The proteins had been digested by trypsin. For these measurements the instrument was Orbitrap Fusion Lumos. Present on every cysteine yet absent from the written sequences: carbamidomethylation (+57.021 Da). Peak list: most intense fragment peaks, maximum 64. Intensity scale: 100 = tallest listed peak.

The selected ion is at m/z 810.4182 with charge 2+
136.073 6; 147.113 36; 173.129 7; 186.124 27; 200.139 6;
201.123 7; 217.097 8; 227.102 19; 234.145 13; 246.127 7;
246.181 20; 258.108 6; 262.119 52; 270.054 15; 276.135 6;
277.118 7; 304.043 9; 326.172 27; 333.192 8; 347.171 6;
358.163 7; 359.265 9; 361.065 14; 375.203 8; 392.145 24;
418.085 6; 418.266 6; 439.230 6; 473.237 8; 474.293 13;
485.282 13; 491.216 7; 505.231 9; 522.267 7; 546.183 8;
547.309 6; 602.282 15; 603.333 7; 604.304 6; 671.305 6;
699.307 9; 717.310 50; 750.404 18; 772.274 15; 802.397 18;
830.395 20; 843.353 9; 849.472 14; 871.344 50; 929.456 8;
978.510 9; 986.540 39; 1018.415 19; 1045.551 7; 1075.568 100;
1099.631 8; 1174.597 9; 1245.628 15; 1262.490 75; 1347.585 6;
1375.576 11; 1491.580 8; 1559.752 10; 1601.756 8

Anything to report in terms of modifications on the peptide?
None.

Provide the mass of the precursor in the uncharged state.
By the relation M = (m/z − 1.00728) × 2, M is 1618.822 Da.

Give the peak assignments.
y1 147.113, y2 234.145, y4 418.266, y5 547.309, y9 1045.551, y10 1174.597, y11 1245.628, b2 262.119, b3 375.203

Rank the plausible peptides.
1. FNIAEEQLQEAISK (prob. 0.99)

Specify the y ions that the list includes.
y1, y2, y4, y5, y9, y10 and y11.

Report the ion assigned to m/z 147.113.
m/z 147.113 is due to y1, that is, the last residue (K), charge 1+.

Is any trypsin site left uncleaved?
There are none.